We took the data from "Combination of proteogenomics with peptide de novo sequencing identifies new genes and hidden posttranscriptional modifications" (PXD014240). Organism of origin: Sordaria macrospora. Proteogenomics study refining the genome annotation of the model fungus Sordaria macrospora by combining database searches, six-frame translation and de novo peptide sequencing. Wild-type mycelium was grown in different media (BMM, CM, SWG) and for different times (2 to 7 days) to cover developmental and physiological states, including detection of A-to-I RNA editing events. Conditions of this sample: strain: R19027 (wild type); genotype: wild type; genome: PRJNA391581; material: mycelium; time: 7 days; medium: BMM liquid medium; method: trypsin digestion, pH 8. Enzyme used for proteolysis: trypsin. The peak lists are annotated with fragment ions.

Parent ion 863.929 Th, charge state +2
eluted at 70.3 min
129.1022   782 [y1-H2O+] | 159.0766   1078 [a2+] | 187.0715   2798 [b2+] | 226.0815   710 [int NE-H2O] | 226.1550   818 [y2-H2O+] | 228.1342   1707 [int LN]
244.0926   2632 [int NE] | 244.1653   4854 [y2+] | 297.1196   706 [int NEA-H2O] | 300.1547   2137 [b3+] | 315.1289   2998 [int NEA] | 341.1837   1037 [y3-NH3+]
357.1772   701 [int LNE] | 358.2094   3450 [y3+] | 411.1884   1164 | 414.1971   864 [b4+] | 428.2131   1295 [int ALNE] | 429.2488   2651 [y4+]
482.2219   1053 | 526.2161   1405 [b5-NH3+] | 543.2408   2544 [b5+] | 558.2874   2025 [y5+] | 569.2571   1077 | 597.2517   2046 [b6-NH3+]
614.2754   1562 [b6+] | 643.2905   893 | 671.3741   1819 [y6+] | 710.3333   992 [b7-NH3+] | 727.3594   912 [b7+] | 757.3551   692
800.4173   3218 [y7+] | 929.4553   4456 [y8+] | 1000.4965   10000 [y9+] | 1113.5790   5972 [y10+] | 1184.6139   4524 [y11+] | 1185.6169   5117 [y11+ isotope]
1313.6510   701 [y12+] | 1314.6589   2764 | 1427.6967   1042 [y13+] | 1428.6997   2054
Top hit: DALNEALAEELEANPK
Posterior probability: 99%
Modified residues: none
Chemical formula: C73H119N19O29
Matched intensity: 89%
Backbone bonds with an ion: 13 of 15
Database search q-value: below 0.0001
Protein: Pyruvate dehydrogenase E1 component subunit beta (SMACR_01215, A0A8S8ZN94)
Position in protein: 56-71
Precursor neutral mass: 1725.843 Da